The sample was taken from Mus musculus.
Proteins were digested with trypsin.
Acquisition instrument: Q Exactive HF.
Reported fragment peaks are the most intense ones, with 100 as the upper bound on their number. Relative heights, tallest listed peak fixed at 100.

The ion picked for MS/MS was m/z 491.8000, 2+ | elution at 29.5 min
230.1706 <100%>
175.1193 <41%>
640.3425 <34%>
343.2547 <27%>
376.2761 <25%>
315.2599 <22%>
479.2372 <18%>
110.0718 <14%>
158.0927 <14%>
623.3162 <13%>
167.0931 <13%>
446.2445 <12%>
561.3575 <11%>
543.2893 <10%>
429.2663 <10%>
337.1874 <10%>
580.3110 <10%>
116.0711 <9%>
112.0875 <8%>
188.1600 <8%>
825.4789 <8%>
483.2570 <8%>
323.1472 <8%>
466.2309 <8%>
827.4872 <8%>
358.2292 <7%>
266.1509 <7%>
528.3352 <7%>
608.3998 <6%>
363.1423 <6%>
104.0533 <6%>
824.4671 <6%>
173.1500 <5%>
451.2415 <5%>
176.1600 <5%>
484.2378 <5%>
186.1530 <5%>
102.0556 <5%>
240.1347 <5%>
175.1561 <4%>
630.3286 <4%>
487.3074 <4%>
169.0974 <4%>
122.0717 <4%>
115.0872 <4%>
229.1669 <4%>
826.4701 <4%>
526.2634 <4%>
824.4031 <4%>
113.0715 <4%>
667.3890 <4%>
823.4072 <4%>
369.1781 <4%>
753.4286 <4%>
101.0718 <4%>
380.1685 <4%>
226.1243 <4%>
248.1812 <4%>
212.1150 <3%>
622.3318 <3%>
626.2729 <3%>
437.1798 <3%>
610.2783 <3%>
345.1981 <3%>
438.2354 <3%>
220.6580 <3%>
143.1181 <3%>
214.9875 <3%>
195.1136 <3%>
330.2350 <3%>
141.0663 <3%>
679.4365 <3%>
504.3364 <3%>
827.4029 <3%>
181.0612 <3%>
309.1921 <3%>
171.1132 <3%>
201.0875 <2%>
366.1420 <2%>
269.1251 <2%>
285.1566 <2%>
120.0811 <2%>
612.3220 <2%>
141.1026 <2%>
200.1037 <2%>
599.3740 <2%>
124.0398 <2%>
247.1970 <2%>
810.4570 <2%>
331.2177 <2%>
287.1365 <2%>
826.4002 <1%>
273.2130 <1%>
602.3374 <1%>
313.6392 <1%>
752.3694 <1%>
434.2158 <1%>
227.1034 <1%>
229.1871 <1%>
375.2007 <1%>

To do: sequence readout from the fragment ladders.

Precursor at m/z 491.8000 and 2+, hence neutral mass 981.585 Da.

y ions in order from the C-terminus, measured from water plus a proton (19.018):
y1 175.1193: +156.1015 = R
y3 375.2007: +200.0814 = a gap (could be A + E, in either order)
y5 543.2893: +168.0886 = a gap (could be A + P, in either order)
y6 640.3425: +97.0532 = P
MH+ minus the last y ion: 342.25 = L/I with the terminal +229.16

Reading from the N-terminal end, the b series starts at a proton (1.007):
b1 343.2547: +342.2474 = L/I with the terminal +229.16
b(n) 608.3998: +265.1451 = a gap of unknown composition
b(n) 679.4365: +71.0367 = A
From the final b ion to the full peptide (MH+, water subtracted): 285.15 = a gap (could be E + R, or V + W, in either order)

The complement of y 175.1193 lies 129.04 from b 679.4365: E

That gives [TMT6plex]-LP[168.0886 Da]AER; these steps do not settle the rest. L = Leu or Ile.

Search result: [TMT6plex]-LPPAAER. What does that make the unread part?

Gap 168.0886 -> PA (168.090)
Its calculated mass is 981.581 Da, and the precursor gives 981.585.

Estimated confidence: 0.98
Peaks accounted for:
- y1, 175.1193
- y3, 375.2007
- y5, 543.2893
- y6, 640.3425
- b1, 343.2547
- b4, 608.3998
- b5, 679.4365
- y1-NH3, 158.0927
- y2-NH3, 287.1365
- y5-NH3, 526.2634
- y6-H2O, 622.3318
- y6-NH3, 623.3162
- a1, 315.2599
- PAA internal, 240.1347
- PPA internal, 266.1509
- PPAA internal, 337.1874
- PAAE internal, 369.1781
- PPAAE internal, 466.2309
- imm E, 102.0556
- imm R-NH3, 112.0875
- tag ion, 230.1706